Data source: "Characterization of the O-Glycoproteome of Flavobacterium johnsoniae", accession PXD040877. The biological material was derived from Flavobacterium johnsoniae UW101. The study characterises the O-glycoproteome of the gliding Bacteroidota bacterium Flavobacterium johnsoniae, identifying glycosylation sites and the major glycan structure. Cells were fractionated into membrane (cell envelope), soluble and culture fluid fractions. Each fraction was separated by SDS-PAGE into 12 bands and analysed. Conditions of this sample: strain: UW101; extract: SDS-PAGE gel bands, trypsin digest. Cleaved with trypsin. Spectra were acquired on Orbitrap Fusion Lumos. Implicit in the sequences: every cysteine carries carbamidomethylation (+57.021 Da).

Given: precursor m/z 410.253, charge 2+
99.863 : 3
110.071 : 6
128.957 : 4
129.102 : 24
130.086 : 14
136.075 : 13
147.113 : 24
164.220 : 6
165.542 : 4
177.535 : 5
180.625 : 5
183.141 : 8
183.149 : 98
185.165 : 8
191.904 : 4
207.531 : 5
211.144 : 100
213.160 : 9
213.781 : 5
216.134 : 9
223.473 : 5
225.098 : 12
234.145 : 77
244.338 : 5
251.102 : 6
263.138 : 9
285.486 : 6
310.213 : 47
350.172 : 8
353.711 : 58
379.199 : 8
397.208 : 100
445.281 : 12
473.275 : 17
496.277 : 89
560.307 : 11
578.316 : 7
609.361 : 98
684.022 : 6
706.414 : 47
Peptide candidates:
#1 IPLVYSK, secure, 99%
Modifications: none
Cleavages seen: 6 of 6
Source protein: YD repeat protein (Fjoh_0606, A5FMC0)
Species: Flavobacterium johnsoniae
Measured neutral mass: 818.491 Da
Order not shown by the fragments: none
Interpreted peaks:
- 147.11: y1
- 234.15: y2
- 397.21: y3
- 496.28: y4
- 609.36: y5
- 706.41: y6
- 353.71: y6²⁺
- 211.14: b2
- 129.10: y1-H2O
- 130.09: y1-NH3
- 216.13: y2-H2O
- 379.20: y3-H2O
- 183.15: a2
- 185.17: internal LV-CO
- 213.16: internal LV
- 251.10: internal YS
- 263.14: internal VY
- 310.21: internal PLV
- 350.17: internal VYS
- 473.28: internal PLVY
- 560.31: internal PLVYS
- 136.08: immonium Y